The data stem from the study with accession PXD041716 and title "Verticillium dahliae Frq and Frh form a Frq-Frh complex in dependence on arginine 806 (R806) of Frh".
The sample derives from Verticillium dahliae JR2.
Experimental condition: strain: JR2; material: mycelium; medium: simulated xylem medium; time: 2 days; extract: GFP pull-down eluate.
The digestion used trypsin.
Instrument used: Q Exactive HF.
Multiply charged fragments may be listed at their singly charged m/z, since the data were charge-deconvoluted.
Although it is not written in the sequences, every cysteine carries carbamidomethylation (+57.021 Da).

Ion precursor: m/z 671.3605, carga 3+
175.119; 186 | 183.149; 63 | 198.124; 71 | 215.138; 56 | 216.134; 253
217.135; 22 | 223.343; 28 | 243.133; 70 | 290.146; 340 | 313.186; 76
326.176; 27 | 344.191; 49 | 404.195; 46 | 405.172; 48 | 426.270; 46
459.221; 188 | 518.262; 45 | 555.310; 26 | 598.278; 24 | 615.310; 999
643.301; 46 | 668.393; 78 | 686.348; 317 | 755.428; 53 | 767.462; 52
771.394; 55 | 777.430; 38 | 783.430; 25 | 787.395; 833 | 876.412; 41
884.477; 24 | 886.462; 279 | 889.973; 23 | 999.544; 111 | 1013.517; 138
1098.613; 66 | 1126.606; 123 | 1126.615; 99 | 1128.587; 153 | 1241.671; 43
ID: SKQDPSKIELVTAPLDDR [very strong]
Modifications: none
Precursor mass error: +0.5 ppm
Explained intensity: 92%
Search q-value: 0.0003
Precursor neutral mass: 2011.060 Da
Order taken from the database: S1-K2, P5-S6
Peak labels: y(1) 175.119, y(2) 290.146, y(3) 405.172, y(4) 518.262, y(5) 615.310, y(6) 686.348, y(7) 787.395, y(8) 886.462, y(9) 999.544, y(10) 1128.587, y(11) 1241.671, y(14)^2 777.430, b(2) 216.134, b(3) 344.191, b(4) 459.221, b(6) 643.301, b(7) 771.394, b(8) 884.477, b(9) 1013.517, b(10) 1126.606, y(5)-17 598.278, y(16)-18^2 889.973, b(2)-18 198.124, b(3)-18 326.176, a(10) 1098.613, IE-28 internal 215.138, IE internal 243.133, PSK internal 313.186, PSKI internal 426.270, PSKIE internal 555.310, PSKIEL internal 668.393